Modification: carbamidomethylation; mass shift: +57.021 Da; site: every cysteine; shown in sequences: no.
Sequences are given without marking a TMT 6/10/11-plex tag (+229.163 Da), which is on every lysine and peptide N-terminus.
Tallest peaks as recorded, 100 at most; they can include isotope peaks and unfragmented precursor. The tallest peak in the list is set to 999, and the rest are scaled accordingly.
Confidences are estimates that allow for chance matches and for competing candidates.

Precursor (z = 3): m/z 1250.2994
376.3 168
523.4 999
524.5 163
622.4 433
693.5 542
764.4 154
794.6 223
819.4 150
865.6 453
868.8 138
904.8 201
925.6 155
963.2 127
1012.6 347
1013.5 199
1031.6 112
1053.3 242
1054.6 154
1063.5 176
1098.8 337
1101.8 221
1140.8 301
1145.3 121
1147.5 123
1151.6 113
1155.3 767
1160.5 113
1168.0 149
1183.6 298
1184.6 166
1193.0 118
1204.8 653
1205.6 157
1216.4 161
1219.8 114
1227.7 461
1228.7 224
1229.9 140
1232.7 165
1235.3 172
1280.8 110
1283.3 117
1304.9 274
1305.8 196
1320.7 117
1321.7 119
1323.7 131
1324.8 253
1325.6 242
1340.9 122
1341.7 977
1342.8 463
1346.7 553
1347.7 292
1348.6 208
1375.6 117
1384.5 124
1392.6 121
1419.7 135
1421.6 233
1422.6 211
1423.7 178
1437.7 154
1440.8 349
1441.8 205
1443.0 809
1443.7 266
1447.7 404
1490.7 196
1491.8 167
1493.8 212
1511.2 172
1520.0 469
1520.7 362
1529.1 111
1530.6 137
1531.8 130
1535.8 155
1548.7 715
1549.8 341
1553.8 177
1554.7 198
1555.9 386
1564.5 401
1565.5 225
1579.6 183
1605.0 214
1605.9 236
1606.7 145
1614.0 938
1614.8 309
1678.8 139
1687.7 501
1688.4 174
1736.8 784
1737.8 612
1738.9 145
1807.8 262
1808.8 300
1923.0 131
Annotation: 376.3 y1; 523.4 y2; 622.4 y3; 693.5 y4; 764.4 y5; 865.6 y6; 1012.6 y7; 1140.8 y8; 1227.7 y9; 1341.7 y10; 1440.8 y11; 1553.8 y12; 1151.6 y19^2+; 925.6 b6; 1054.6 b7; 1183.6 b8; 1346.7 b9; 1447.7 b10; 1548.7 b11; 1605.9 b12; 1736.8 b13; 1807.8 b14; 1923.0 b15; 1098.8 b17^2+; 1155.3 b18^2+; 1204.8 b19^2+; 1443.0 b23^2+; 1564.5 b26^2+; 1614.0 b27^2+; 1687.7 b28^2+; 1323.7 y10-18; 1520.0 b25-18^2+; 1605.0 b27-18^2+; 524.5 y2 13C; 1013.5 y7 13C; 1184.6 b8 13C; 1228.7 y9 13C; 1342.8 y10 13C; 1347.7 b9 13C; 1441.8 y11 13C; 1549.8 b11 13C; 1554.7 y12 13C; 1737.8 b13 13C; 1808.8 b14 13C
What it could be:
- APIDWIEEYTTGMADCILVNSQFTAAVFK | 0.99
Elemental formula: C165[13C]8H264N36[15N]2O50S2; Monoisotopic mass: 3747.8934 Da; Error: -4.5 ppm; Share of listed intensity explained: 64%; Backbone bonds with an ion: 22 of 28; Source protein: Alpha-1,3/1,6-mannosyltransferase ALG2 (ALG2, Q9H553); Position in protein: 157-185; Residues the ladder does not order: A1-I6, C16-I17

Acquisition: Sample from Homo sapiens. Enzyme used for proteolysis: trypsin. Setup: Orbitrap Fusion Lumos, CID. Fragments were measured at unit resolution, so match them within 0.5 m/z.